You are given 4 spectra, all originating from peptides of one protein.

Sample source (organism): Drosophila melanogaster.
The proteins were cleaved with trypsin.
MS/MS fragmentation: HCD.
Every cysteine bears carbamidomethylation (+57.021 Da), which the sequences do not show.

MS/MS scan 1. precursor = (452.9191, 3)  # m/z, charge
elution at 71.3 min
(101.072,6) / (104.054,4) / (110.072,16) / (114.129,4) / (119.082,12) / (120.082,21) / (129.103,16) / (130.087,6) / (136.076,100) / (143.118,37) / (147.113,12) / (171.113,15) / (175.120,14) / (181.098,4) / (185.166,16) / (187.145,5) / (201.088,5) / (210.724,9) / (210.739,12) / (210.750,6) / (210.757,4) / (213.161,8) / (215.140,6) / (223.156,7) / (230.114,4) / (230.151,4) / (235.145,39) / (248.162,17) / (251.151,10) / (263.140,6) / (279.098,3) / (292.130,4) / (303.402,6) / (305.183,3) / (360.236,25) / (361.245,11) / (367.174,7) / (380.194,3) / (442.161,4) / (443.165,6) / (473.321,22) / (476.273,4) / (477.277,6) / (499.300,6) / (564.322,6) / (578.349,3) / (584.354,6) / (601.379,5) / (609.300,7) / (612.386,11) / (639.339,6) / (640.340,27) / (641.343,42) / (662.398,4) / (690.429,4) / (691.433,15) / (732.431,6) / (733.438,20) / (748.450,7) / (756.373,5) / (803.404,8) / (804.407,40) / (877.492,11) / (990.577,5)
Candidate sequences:
1. TQHLEFQIGKR (confidence 0.99)
Peaks accounted for: 175.120 -> y1; 360.236 -> y3; 473.321 -> y4; 601.379 -> y5; 748.450 -> y6; 877.492 -> y7; 990.577 -> y8; 564.322 -> y9^2+; 230.114 -> b2; 367.174 -> b3; 609.300 -> b5; 756.373 -> b6; 584.354 -> y5-17; 380.194 -> int. HLE; 101.072 -> Imm-Q; 110.072 -> Imm-H; 120.082 -> Imm-F

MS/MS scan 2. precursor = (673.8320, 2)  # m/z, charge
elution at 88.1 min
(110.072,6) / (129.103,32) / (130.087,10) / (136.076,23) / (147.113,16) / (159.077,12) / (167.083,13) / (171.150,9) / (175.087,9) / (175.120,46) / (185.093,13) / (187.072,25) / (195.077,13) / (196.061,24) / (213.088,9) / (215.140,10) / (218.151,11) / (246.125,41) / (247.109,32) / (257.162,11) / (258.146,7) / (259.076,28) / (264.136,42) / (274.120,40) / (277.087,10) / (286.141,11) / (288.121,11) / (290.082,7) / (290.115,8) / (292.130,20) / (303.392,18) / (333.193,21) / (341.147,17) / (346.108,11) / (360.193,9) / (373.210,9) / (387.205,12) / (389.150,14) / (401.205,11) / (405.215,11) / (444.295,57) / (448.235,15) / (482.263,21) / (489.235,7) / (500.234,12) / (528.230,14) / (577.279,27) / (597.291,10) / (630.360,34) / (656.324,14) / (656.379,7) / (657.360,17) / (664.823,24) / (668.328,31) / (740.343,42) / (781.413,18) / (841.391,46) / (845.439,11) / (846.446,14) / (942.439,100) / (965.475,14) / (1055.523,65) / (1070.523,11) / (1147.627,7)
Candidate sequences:
1. QYITTYECLR (confidence 0.90)
Peaks accounted for: 175.120 -> y1; 448.235 -> y3; 577.279 -> y4; 740.343 -> y5; 841.391 -> y6; 942.439 -> y7; 1055.523 -> y8; 292.130 -> b2; 405.215 -> b3; 274.120 -> b2-18; 387.205 -> b3-18; 489.235 -> b4-17; 264.136 -> a2; 664.823 -> prec-18^2+; 136.076 -> Imm-Y

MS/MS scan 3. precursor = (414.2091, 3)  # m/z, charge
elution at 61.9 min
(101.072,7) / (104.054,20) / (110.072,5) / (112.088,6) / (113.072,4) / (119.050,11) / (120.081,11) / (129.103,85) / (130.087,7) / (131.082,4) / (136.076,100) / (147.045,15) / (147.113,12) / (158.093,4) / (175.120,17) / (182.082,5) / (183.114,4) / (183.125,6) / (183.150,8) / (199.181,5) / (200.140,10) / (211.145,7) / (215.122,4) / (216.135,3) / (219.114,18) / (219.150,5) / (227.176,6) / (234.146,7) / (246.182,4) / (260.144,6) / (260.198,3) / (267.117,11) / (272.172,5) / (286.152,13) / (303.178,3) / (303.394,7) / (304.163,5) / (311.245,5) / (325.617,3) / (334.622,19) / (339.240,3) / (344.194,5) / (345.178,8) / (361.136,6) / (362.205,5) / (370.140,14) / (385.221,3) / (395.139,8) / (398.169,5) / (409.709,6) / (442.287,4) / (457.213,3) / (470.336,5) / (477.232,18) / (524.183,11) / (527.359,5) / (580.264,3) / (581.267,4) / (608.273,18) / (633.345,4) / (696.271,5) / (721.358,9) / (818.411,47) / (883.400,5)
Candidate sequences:
1. YMKPLMDQSK (confidence 0.99)
Peaks accounted for: 147.113 -> y1; 234.146 -> y2; 362.205 -> y3; 477.232 -> y4; 608.273 -> y5; 721.358 -> y6; 818.411 -> y7; 409.709 -> y7^2+; 633.345 -> b5; 129.103 -> y1-18; 130.087 -> y1-17; 216.135 -> y2-18; 344.194 -> y3-18; 345.178 -> y3-17; 267.117 -> a2; 183.150 -> int. PL-28; 211.145 -> int. PL; 260.144 -> int. MK; 339.240 -> int. KPL; 457.213 -> int. PLMD; 101.072 -> Imm-Q; 104.054 -> Imm-M; 136.076 -> Imm-Y

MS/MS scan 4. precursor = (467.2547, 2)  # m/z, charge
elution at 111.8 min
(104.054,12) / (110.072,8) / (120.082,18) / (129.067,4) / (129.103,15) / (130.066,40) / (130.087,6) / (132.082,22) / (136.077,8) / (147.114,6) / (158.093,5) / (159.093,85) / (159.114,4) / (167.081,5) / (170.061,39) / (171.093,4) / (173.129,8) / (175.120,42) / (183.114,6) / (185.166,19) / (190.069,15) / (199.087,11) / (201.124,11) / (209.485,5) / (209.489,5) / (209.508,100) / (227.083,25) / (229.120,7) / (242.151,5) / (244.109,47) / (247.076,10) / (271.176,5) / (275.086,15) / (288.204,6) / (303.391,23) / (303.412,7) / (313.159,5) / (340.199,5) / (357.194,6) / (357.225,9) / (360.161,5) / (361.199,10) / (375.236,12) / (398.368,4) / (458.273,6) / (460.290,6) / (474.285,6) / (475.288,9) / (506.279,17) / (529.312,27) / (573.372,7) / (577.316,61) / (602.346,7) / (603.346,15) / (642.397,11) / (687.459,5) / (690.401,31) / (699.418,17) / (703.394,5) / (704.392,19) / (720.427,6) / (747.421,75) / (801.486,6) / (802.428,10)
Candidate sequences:
1. WGIAMSLR (confidence 0.99)
Peaks accounted for: 175.120 -> y1; 288.204 -> y2; 375.236 -> y3; 506.279 -> y4; 577.316 -> y5; 690.401 -> y6; 747.421 -> y7; 244.109 -> b2; 357.194 -> b3; 158.093 -> y1-17; 271.176 -> y2-17; 357.225 -> y3-18; 242.151 -> int. GIA; 104.054 -> Imm-M; 159.093 -> Imm-W

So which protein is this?
Small ribosomal subunit protein uS9m (mRpS9, Q8SXF0).

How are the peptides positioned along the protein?
TQHLEFQIGKR (75-85), YMKPLMDQSK (243-252), QYITTYECLR (267-276), WGIAMSLR (345-352).

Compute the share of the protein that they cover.
Residue count: 39 covered of 395 total (10%).